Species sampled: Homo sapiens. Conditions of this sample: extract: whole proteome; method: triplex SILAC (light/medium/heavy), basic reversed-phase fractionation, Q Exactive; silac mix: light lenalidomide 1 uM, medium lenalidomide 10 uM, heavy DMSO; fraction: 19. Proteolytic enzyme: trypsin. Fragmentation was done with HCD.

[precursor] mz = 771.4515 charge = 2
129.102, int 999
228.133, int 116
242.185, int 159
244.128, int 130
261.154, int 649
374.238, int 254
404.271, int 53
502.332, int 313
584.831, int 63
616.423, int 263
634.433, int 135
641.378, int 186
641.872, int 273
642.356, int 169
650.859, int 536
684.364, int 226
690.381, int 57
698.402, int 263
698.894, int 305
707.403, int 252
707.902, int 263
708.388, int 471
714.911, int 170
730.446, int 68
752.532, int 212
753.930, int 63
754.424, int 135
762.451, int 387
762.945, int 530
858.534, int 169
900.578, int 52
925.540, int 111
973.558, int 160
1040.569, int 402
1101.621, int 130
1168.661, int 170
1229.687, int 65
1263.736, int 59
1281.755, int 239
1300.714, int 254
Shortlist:
1) LKAQQDKLDKINK (99%)
Formula: C67H120N20O21
Theoretical neutral mass: 1540.8937 Da
Mass error: -3.4 ppm
Share of listed intensity explained: 73%
Backbone bonds with an ion: 12 of 12
Protein: Structural maintenance of chromosomes protein 4 (SMC4, Q9NTJ3)
Protein positions: 899-911
Protein's organism: Homo sapiens
Residues the ladder does not order: none
Fragment ions: 129.102 y1-H2O, 228.133 IN internal, 242.185 b2, 244.128 y2-NH3, 261.154 y2, 374.238 y3, 502.332 y4, 584.831 b10 2+, 641.378 b11 2+, 642.356 y11-NH3 2+, 650.859 y11 2+, 684.364 b6, 698.402 b12 2+, 714.911 y12 2+, 730.446 y6, 762.451 precursor-H2O 2+, 762.945 precursor-NH3 2+, 858.534 y7, 925.540 b8, 973.558 y8, 1040.569 b9, 1101.621 y9, 1168.661 b10, 1229.687 y10, 1263.736 b11-H2O, 1281.755 b11, 1300.714 y11